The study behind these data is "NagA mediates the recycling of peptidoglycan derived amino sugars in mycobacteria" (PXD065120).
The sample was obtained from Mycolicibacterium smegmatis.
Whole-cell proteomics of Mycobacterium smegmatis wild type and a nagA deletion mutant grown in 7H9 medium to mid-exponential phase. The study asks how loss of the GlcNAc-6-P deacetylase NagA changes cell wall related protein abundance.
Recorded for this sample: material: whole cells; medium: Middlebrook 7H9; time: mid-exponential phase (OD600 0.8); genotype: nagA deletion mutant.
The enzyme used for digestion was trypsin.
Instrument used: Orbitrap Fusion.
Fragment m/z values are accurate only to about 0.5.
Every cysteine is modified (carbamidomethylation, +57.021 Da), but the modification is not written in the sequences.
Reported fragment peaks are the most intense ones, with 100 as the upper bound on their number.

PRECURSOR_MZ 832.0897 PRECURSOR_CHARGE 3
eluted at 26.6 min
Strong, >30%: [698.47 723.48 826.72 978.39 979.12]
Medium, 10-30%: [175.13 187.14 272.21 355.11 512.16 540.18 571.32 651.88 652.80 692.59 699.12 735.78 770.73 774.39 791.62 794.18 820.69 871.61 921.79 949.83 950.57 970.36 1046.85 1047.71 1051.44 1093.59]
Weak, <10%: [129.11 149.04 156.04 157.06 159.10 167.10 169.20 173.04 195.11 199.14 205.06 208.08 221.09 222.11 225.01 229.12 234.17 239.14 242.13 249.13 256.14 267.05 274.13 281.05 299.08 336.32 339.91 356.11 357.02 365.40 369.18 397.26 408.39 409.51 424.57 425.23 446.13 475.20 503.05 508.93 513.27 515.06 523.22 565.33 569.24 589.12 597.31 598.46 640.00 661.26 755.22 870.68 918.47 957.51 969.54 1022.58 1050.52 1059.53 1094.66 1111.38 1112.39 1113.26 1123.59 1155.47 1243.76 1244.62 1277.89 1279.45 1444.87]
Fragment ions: {"y1 +R": 175.13, "y2 +P": 272.21, "y4 +HR": 565.33, "y13": 1444.87, "y14^2 +H": 791.62, "y16^2 +TG": 870.68, "y18^2 +GT": 949.83, "y19^2 +G": 978.39, "y20^2 +H": 1046.85, "y20^3": 698.47, "y21^2 +E": 1111.38, "b2 +DA": 187.14, "b3 +S": 274.13, "b5 +EH": 540.18, "b6 +G": 597.31, "b8 +GT": 755.22, "b11 +TGH": 1050.52, "b3-H2O": 256.14, "a2": 159.10, "a5": 512.16, "b16^2 or b23^3": 774.39}
Leading candidate: DASEHGGTTGHPATVEVAVIHRPR, probability 0.99
PTMs: none | Elemental formula: C105H168N36O35 | Calculated mass: 2493.2473 Da | Precursor error: -0.0 ppm | Share of listed intensity explained: 35% | Bond coverage: 11 of 23 | From protein: 8-oxo-(d)GTP phosphatase (mutT1, A0QUZ2) | Protein positions: 34-57 | Precursor neutral mass: 2493.247 Da | Stretches of unproven order: D1-A2, G7-T8, T9-G10, P12-I20, H21-R22